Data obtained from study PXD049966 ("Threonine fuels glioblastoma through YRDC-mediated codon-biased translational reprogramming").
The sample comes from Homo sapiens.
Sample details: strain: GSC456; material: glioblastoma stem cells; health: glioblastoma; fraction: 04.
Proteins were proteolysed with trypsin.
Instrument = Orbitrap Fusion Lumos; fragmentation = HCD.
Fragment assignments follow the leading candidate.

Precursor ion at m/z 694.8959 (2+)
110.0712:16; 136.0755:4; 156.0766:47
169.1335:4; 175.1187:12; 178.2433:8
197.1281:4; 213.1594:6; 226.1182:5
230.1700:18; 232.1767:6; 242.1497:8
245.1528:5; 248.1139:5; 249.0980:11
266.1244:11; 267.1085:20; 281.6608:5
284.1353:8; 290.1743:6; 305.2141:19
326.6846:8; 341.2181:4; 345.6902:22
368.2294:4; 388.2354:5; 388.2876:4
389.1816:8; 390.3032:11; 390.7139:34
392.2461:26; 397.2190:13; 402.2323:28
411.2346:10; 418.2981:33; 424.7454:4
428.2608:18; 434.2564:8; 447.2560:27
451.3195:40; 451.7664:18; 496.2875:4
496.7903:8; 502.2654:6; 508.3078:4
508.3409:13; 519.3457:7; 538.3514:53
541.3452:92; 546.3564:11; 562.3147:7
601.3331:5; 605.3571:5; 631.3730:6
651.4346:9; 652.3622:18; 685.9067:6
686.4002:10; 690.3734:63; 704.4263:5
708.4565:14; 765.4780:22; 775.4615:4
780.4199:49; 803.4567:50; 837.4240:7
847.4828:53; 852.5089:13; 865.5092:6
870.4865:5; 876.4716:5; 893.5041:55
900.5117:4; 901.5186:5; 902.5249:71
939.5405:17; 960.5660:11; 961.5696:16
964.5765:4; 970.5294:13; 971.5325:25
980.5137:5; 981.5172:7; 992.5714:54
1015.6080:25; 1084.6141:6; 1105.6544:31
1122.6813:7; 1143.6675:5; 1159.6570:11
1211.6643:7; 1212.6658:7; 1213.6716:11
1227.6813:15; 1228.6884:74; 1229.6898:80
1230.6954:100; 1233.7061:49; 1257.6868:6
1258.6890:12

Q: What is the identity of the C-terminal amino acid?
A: It is histidine (H).

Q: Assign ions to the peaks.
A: 156.0766 = y1 +H, 284.1353 = y2 +Q, 397.2190 = y3 +L, 496.2875 = y4 +V, 392.2461 = b1 +[+304.2071]-S, 652.3622 = b3 +PY, 780.4199 = b4 +Q, 893.5041 = b5 +L, 992.5714 = b6 +V, 1105.6544 = b7 +L, 1233.7061 = b8 +Q, 266.1244 = y2-18, 267.1085 = y2-17, 980.5137 = y8-17, 876.4716 = b5-17, 865.5092 = a5, 964.5765 = a6, 341.2181 = int. QLV, 389.1816 = int. PYQ, 502.2654 = int. PYQL, 601.3331 = int. PYQLV, 110.0712 = imm. H, 136.0755 = imm. Y, 305.2141 = intact tag

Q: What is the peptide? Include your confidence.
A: [+304.2071]-SPYQLVLQH
ID confidence: 0.99